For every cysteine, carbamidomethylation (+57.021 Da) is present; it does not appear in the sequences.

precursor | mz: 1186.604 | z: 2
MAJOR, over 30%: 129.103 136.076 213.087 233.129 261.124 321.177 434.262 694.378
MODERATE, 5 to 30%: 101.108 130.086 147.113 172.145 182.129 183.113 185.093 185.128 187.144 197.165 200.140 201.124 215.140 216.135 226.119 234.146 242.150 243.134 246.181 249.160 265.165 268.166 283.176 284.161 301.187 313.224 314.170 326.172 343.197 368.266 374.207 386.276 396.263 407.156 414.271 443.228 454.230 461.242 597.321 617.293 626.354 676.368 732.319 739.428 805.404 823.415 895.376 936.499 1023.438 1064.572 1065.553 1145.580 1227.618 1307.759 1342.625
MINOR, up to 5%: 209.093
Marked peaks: 101.108 (a_1), 129.103 (y_1-H2O), 130.086 (y_1-NH3), 136.076 (Imm-Y), 147.113 (y_1), 172.145 (a_2), 182.129 (b_2-H2O), 183.113 (b_2-NH3), 185.093 (PD-CO internal), 185.128 (AL internal), 187.144 (TL-CO internal), 200.140 (b_2), 201.124 (IS internal), 213.087 (PD internal), 215.140 (TL internal), 216.135 (y_2-H2O), 233.129 (PY-CO internal), 234.146 (y_2), 242.150 (LQ internal), 243.134 (LE internal), 261.124 (PY internal), 283.176 (b_3-H2O), 284.161 (b_3-NH3), 301.187 (b_3), 314.170 (ALE internal), 321.177 (y_3), 326.172 (LPD internal), 374.207 (PYI internal), 386.276 (a_4), 396.263 (b_4-H2O), 407.156 (QYD internal), 414.271 (b_4), 434.262 (y_4), 454.230 (PDLQ internal), 461.242 (PYIS internal), 597.321 (y_5), 617.293 (PDLQY internal), 626.354 (b_6), 676.368 (y_6-H2O), 694.378 (y_6), 732.319 (PDLQYD internal), 739.428 (b_7), 805.404 (y_7-H2O), 823.415 (y_7), 936.499 (y_8), 1064.572 (y_10), 1145.580 (b_10), 1227.618 (y_11)
Best match: KATLPDLQYDYGALEPYISSK
Match confidence: very high
Backbone bonds with an ion: 15 of 20
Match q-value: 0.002
Protein: Superoxide dismutase (NCU09560, V5IKH7)
Taxon: Neurospora crassa
Observed mass: 2371.193 Da
Cleavage: one end was not made by the enzyme
Order not fixed by the main ion series: K1-A2, P5-D6, Q8-D10, G12-A13

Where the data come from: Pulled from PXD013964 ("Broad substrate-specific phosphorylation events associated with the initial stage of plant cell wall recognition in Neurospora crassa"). The sample was taken from Neurospora crassa. Sample details: strain: FGSC 2489; genotype: wild type; medium: Vogel's salts, pre-grown on 2% sucrose; treatment: D-galacturonic acid + L-rhamnose; dose: 1 mM each; time: 2 minute. Digestion protease: trypsin. Spectra from Q Exactive.